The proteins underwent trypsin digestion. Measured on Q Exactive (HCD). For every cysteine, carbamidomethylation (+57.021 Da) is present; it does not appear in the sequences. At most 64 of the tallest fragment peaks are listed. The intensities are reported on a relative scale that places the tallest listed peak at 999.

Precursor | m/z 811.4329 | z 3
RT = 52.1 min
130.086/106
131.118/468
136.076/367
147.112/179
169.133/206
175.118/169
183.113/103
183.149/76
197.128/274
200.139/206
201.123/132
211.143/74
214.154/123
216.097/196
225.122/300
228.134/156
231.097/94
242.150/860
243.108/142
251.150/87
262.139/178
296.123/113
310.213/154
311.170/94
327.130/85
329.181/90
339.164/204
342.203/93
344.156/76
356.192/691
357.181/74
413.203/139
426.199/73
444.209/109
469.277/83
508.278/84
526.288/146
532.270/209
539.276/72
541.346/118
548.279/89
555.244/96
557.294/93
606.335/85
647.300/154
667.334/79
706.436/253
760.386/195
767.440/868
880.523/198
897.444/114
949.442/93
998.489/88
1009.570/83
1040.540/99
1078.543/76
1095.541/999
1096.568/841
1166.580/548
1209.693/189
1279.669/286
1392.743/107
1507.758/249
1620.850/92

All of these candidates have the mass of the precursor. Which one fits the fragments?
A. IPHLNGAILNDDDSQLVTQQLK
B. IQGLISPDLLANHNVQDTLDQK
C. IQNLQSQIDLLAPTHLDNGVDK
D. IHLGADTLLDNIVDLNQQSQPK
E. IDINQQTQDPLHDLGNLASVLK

Final answer: C, IQNLQSQIDLLAPTHLDNGVDK. Ion matches (b and y): 2 for A, 2 for B, 18 for C, 2 for D and 2 for E.

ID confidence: very high
Annotated peaks:
* 1095.541 = y10
* 242.150 = b2
* 356.192 = b3
* 1166.580 = y11
* 225.122 = b2-NH3
* 1279.669 = y12
* 1507.758 = y14
* 532.270 = y5
* 200.139 = int. NL-CO
* 339.164 = b3-NH3
* 216.097 = int. QS
* 760.386 = y7
* 147.112 = y1
* 262.139 = y2
* 228.134 = int. NL
* 647.300 = y6
* 243.108 = int. QN
* 214.154 = a2
* 897.444 = y8
* 444.209 = int. SQID
* 1392.743 = y13
* 130.086 = y1-NH3
* 1040.540 = b9
* 311.170 = int. LQS-H2O
* 342.203 = int. IDL
* 1620.850 = y15
* 329.181 = int. LQS
* 548.279 = y10^2
* 998.489 = y9
* 251.150 = int. HL
* 469.277 = b4
* 667.334 = b6-NH3
* 344.156 = int. QSQ
* 539.276 = y10-H2O^2